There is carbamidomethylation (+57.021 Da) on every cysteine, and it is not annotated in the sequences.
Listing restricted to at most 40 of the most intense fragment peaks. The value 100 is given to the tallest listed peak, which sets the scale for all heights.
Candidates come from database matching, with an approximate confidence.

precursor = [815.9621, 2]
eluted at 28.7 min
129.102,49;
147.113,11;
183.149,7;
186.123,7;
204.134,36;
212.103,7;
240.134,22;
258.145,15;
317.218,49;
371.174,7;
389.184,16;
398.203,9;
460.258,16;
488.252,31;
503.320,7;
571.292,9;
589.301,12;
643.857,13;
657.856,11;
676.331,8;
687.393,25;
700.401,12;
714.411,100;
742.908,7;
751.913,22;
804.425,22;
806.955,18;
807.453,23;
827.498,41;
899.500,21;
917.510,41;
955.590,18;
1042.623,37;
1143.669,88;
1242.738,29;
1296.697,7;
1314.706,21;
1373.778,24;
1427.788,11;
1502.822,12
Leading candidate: KEMVTSKLPNSVLGK (prob. 0.99)
Formula: C71H127N19O22S | Bonds covered: 12 of 14 | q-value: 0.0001 | Protein: EH domain-containing protein 4 (EHD4, Q9H223) | Species: Homo sapiens
Labelled peaks: y1-18 (129.102), y1 (147.113), y2-18 (186.123), y2 (204.134), PN internal (212.103), b2-18 (240.134), b2 (258.145), y3 (317.218), b3-18 (371.174), b3 (389.184), PNSV internal (398.203), a4 (460.258), b4 (488.252), y5 (503.320), b5-18 (571.292), b5 (589.301), b12^2+ (657.856), b6 (676.331), y13^2+ (687.393), y7 (714.411), b14^2+ (742.908), y14^2+ (751.913), b7 (804.425), parent-18^2+ (806.955), parent-17^2+ (807.453), y8 (827.498), b8-18 (899.500), b8 (917.510), y9 (955.590), y10 (1042.623), y11 (1143.669), y12 (1242.738), b12-18 (1296.697), b12 (1314.706), y13 (1373.778), b13 (1427.788), y14 (1502.822)

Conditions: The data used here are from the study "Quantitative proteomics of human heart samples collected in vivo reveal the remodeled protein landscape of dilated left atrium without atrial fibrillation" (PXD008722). This sample is of Homo sapiens origin. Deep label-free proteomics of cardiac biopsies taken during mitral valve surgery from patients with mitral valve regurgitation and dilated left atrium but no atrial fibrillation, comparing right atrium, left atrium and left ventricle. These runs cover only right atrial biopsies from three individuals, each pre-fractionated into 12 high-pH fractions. Experimental condition: material: right atrium biopsy; clinical group: mitral valve regurgitation; fraction: 2. Proteins were subjected to digestion with trypsin. Which instrument and fragmentation? Q Exactive and HCD.